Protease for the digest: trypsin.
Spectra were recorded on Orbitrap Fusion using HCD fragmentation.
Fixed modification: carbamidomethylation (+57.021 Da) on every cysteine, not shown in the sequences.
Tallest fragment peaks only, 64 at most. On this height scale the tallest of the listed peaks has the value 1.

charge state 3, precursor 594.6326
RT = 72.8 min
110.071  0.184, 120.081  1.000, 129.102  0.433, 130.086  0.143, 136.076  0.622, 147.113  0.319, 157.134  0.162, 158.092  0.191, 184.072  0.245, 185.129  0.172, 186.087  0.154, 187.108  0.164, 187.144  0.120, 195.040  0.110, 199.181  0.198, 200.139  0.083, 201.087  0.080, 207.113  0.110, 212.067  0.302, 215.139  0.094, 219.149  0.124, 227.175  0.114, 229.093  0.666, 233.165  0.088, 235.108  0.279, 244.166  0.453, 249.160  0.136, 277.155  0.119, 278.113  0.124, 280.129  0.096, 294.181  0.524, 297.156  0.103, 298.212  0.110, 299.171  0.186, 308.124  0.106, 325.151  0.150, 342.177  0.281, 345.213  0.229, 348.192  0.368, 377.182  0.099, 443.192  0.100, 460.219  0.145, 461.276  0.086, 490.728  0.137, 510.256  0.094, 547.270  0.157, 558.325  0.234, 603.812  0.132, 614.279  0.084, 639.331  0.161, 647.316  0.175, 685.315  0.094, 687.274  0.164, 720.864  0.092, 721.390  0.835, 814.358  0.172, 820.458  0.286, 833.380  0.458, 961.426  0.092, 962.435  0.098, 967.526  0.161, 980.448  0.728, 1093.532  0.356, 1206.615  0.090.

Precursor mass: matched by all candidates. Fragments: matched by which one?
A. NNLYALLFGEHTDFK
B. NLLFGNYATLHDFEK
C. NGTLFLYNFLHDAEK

(A)

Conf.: 99%
Peak labels: 147.113 -> y(1) | 294.181 -> y(2) | 510.256 -> y(4) | 647.316 -> y(5) | 833.380 -> y(7) | 980.448 -> y(8) | 490.728 -> y(8)++ | 1093.532 -> y(9) | 547.270 -> y(9)++ | 1206.615 -> y(10) | 603.812 -> y(10)++ | 639.331 -> y(11)++ | 720.864 -> y(12)++ | 229.093 -> b(2) | 342.177 -> b(3) | 129.102 -> y(1)-H2O | 130.086 -> y(1)-NH3 | 277.155 -> y(2)-NH3 | 962.435 -> y(8)-H2O | 212.067 -> b(2)-NH3 | 325.151 -> b(3)-NH3 | 157.134 -> int. AL-CO | 185.129 -> int. AL | 199.181 -> int. LL-CO | 207.113 -> int. YA-CO | 227.175 -> int. LL | 235.108 -> int. YA | 298.212 -> int. ALL | 348.192 -> int. LYA | 461.276 -> int. LYAL | 110.071 -> H immonium | 120.081 -> F immonium | 136.076 -> Y immonium
Another precursor seems to contribute: NAIEEGAEFVYNVTPK, 3+, precursor 594.30. Ions: 186.087 -> b(2) | 244.166 -> y(2) | 299.171 -> b(3) | 345.213 -> y(3) | 558.325 -> y(5) | 614.279 -> b(6) | 685.315 -> b(7) | 721.390 -> y(6) | 814.358 -> b(8) | 820.458 -> y(7) | 961.426 -> b(9) | 967.526 -> y(8)